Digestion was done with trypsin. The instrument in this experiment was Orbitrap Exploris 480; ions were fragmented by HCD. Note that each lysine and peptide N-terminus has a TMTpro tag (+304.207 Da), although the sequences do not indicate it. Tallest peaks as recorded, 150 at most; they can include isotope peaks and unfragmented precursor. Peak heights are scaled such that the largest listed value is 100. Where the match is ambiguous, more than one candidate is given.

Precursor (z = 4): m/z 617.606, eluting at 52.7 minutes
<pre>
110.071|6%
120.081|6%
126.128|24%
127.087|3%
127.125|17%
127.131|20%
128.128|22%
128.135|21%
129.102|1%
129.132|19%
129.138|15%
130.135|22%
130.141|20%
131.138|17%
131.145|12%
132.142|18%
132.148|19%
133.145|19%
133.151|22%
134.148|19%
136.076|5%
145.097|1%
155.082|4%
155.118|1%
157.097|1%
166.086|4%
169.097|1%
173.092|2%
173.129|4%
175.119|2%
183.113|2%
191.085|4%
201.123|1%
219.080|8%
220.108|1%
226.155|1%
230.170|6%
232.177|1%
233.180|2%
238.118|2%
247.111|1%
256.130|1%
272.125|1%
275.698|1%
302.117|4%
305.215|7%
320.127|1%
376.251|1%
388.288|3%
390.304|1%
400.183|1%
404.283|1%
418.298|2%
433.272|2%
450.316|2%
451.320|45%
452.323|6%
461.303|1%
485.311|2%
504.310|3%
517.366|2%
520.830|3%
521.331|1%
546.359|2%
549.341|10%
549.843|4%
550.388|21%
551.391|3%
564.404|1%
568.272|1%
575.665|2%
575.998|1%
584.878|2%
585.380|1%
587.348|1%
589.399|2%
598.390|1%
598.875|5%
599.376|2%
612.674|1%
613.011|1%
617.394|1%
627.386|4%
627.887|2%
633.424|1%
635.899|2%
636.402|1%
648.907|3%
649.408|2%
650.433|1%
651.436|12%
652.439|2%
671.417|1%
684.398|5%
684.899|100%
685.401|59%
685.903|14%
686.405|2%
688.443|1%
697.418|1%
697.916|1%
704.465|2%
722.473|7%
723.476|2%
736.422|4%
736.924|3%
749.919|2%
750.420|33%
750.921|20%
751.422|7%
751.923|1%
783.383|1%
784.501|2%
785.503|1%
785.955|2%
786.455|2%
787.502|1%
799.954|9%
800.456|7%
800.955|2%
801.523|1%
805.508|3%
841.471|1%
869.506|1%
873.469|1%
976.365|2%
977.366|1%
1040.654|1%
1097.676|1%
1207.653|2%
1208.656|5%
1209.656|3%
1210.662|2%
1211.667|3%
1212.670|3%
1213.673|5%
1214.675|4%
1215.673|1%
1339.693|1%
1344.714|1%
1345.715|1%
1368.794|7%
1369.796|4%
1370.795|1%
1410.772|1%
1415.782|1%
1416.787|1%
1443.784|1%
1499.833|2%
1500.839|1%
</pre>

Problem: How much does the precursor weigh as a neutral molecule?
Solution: 2466.395 Da [(m/z − 1.00728) × 4].

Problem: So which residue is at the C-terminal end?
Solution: Lysine, written K.

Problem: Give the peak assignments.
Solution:
mz,ion
126.128,tag reporter
127.125,tag reporter
127.131,tag reporter
128.128,tag reporter
128.135,tag reporter
129.102,int GV-CO
129.132,tag reporter
129.138,tag reporter
130.135,tag reporter
130.141,tag reporter
131.138,tag reporter
131.145,tag reporter
132.142,tag reporter
132.148,tag reporter
133.145,tag reporter
133.151,tag reporter
134.148,tag reporter
145.097,int AT-CO
155.082,int AT-H2O
157.097,int GV
169.097,int PA
173.092,int AT
173.129,int TV-CO
183.113,int TV-H2O
191.085,int M[+15.9949]A-CO
201.123,int TV
219.080,int M[+15.9949]A
247.111,int VM[+15.9949]
272.125,int VGD
275.698,y(2)^2
302.117,int M[+15.9949]AT-H2O
305.215,cleaved tag
320.127,int M[+15.9949]AT
390.304,a(1)
418.298,b(1)
451.320,y(1)
452.323,y(1) isotope
485.311,b(6)^2
520.830,b(7)^2
521.331,b(7)^2 isotope
549.341,b(8)^2
549.843,b(8)^2 isotope
550.388,y(2)
551.391,y(2) isotope
598.875,b(9)^2
599.376,b(9)^2 isotope
627.386,b(10)^2
627.887,b(10)^2 isotope
633.424,y(3)-H2O
651.436,y(3)
652.439,y(3) isotope
671.417,b(3)-NH3
684.899,b(11)^2
685.401,b(11)^2 isotope
685.903,b(11)^2 2nd isotope
686.405,b(11)^2 3rd isotope
688.443,b(3)
704.465,y(4)-H2O
722.473,y(4)
723.476,y(4) isotope
750.420,b(12)^2
750.921,b(12)^2 isotope
751.422,b(12)^2 2nd isotope
751.923,b(12)^2 3rd isotope
784.501,b(4)-NH3
785.503,b(4)-NH3 isotope
799.954,b(13)^2
800.456,b(13)^2 isotope
800.955,b(13)^2 2nd isotope
801.523,b(4)
805.508,y(5)-CH4SO
869.506,y(5)
873.469,b(14)^2
1040.654,b(7)
1097.676,b(8)
1368.794,b(11)
1369.796,b(11) isotope
1370.795,b(11) 2nd isotope
1499.833,b(12)
1500.839,b(12) isotope

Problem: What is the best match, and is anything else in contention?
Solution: LNRLPAAGVGDMVM[+15.9949]ATVK [0.99]

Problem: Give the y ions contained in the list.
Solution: y1, y2, y3, y4 and y5.